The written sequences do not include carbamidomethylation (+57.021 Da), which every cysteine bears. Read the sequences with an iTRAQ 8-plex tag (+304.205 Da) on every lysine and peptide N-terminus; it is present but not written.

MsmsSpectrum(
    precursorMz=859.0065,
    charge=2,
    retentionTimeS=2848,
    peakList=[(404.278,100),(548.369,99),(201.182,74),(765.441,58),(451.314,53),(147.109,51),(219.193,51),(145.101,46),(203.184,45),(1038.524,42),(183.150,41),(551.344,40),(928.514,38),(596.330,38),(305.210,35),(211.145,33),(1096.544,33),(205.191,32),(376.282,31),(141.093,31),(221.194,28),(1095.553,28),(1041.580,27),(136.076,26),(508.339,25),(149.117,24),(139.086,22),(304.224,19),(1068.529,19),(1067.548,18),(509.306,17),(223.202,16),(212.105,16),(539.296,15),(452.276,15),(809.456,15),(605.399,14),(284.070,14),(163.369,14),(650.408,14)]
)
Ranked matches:
1. VFVDYIQPK: 99%
Modified residues: only the fixed ones; Elemental formula: C68[13C]14H129N17[15N]2O20; Monoisotopic mass: 1716.0072 Da; Mass error: -5.1 ppm; Bond coverage: 8 of 8; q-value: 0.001; Residues whose order the peaks leave open: none
Ions assigned:
ion	m/z
Y immonium	136.076
intact tag	305.210
a1+	376.282
b1+	404.278
y1+	451.314
y2+	548.369
b2+	551.344
b3+	650.408
b4+	765.441
b5+	928.514
b6+	1041.580

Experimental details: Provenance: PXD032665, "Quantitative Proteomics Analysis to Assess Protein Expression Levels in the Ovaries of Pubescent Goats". The sample is from Capra hircus. Sample details: strain: Anhui white goat; material: ovary; itraq mix: prepubertal and pubertal ovaries. Protein digestion was performed with trypsin. Tandem mass spectra were obtained on Q Exactive HF.